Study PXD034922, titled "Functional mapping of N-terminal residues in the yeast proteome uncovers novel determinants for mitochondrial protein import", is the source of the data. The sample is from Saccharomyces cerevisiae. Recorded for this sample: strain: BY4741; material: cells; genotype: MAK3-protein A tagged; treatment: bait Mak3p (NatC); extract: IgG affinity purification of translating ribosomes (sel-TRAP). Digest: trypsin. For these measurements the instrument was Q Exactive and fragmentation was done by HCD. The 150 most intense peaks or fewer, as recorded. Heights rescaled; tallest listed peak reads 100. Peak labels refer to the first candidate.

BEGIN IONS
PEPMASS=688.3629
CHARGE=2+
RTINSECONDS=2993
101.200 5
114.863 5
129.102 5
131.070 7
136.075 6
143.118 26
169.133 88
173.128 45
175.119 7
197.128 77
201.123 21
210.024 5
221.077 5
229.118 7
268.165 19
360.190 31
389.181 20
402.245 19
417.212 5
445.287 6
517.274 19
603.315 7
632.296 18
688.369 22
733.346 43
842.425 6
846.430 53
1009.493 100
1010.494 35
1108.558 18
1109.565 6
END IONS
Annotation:
y1: 175.119
y3: 402.245
y4: 517.274
y5: 632.296
y6: 733.346
y7: 846.430
y8: 1009.493
y9: 1108.558
y10++: 603.315
b3: 268.165
a2: 143.118
PV-CO internal: 169.133
PV internal: 197.128
PVY internal: 360.190
imm Y: 136.075
y8 M+1: 1010.494
y9 M+1: 1109.565
Interpretation: GLPVYLTDDNLR - 0.99
Chemical formula: C61H98N16O20 | Error: -2.2 ppm | Share of listed intensity explained: 78% | Cleavages seen: 9 of 11 | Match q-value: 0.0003 | From protein: Multiple RNA-binding domain-containing protein 1 (MRD1, Q06106) | Location: 8-19 | Taxon: Saccharomyces cerevisiae | Observed mass: 1374.711 Da | Order taken from the database: G1-L2, N10-L11